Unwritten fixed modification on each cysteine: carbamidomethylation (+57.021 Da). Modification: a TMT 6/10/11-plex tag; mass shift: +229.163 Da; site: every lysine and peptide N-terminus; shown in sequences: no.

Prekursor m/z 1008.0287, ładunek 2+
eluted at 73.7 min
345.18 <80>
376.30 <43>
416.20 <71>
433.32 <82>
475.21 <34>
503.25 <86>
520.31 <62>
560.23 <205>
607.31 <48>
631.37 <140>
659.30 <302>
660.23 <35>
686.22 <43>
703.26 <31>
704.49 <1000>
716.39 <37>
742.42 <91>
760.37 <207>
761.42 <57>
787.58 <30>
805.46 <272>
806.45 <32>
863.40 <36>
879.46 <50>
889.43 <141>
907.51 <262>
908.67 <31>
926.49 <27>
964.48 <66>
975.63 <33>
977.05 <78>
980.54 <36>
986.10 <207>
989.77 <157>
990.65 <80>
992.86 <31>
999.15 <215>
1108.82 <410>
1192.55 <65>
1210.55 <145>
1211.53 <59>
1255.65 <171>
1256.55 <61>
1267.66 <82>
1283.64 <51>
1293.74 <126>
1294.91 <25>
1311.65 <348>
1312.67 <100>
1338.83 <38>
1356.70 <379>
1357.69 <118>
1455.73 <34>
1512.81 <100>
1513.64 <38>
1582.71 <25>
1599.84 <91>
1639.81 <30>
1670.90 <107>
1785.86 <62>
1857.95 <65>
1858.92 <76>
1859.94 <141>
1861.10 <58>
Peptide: DASGVTFTW[Oxidation]TPSSGK
Confidence in the match: 0.75
Alternative assignments: n/a
Annotated peaks: 345.18 (b1) | 376.30 (y1) | 416.20 (b2) | 433.32 (y2) | 475.21 (a3) | 503.25 (b3) | 520.31 (y3) | 560.23 (b4) | 607.31 (y4) | 631.37 (a5) | 659.30 (b5) | 660.23 (b5 iso1) | 704.49 (y5) | 742.42 (b6-H2O) | 760.37 (b6) | 761.42 (b6 iso1) | 787.58 (y6-H2O) | 805.46 (y6) | 806.45 (y6 iso1) | 879.46 (a7) | 889.43 (b7-H2O) | 907.51 (b7) | 908.67 (b7 iso1) | 980.54 (a8) | 999.15 (precursor-H2O++) | 1108.82 (y8) | 1192.55 (b9-H2O) | 1210.55 (b9) | 1211.53 (b9 iso1) | 1255.65 (y9) | 1256.55 (y9 iso1) | 1283.64 (a10) | 1293.74 (b10-H2O) | 1294.91 (b10-H2O iso1) | 1311.65 (b10) | 1312.67 (b10 iso1) | 1338.83 (y10-H2O) | 1356.70 (y10) | 1357.69 (y10 iso1) | 1455.73 (y11) | 1512.81 (y12) | 1513.64 (y12 iso1) | 1582.71 (b13) | 1599.84 (y13) | 1639.81 (b14) | 1670.90 (y14)

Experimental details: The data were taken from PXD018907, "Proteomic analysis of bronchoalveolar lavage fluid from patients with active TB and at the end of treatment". Source organism: Homo sapiens. Sample conditions: material: bronchoalveolar lavage fluid supernatant; mixed groups: active TB pretreatment and end of treatment in one TMT set; extract: albumin and IgG depleted, C18 StageTip fractionated peptides; fraction: fraction 7. The protease used was trypsin. Instrument used: Orbitrap Fusion Lumos. Fragmentation used: CID. MS2 resolution: low (0.5 m/z tolerance).